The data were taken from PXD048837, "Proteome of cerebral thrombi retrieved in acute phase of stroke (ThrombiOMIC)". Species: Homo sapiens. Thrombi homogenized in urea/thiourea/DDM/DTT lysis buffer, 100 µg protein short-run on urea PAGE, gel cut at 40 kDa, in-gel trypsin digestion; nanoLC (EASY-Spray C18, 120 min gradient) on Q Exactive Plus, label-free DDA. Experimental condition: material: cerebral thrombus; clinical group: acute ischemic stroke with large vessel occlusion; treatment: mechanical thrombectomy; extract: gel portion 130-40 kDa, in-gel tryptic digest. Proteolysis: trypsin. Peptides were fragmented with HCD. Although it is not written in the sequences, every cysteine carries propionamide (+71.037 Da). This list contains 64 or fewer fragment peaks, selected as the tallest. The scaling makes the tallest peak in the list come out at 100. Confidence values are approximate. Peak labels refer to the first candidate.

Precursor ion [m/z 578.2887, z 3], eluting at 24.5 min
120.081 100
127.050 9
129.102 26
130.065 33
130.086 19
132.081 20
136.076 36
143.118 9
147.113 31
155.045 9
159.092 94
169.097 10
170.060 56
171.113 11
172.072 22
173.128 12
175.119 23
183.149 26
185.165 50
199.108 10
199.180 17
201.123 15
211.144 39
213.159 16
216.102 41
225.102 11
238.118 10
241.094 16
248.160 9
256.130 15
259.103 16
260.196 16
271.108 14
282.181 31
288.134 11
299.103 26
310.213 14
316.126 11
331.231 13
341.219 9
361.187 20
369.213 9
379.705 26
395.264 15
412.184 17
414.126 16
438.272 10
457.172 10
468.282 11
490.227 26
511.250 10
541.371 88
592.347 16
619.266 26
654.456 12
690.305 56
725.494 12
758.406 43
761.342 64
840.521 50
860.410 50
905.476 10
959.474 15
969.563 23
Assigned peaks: 120.081 is imm. F, 155.045 is b2-17, 172.072 is b2, 175.119 is y1, 238.118 is internal PAS-18, 241.094 is b3-18, 256.130 is internal PAS, 259.103 is b3, 341.219 is internal VVAA, 361.187 is y3, 369.213 is internal PASL, 468.282 is internal PASLV, 490.227 is y4, 619.266 is y5, 690.305 is y6, 761.342 is y7, 860.410 is y8, 959.474 is y9
What it could be:
1. GNSFPASLVVAAEEGER: 0.99
Monoisotopic mass: 1731.8428 Da; Precursor mass error: +0.9 ppm; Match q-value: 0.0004; Source protein: Integrin alpha-IIb (ITGA2B, P08514); Order taken from the database: G1-N2, F4-L8, G15-E16
Likely interfering peptide: WEDAIPLALK, 2+, precursor 578.32. Ions: 147.113 is y1, 260.196 is y2, 331.231 is y3, 541.371 is y5, 654.456 is y6, 725.494 is y7, 840.521 is y8, 969.563 is y9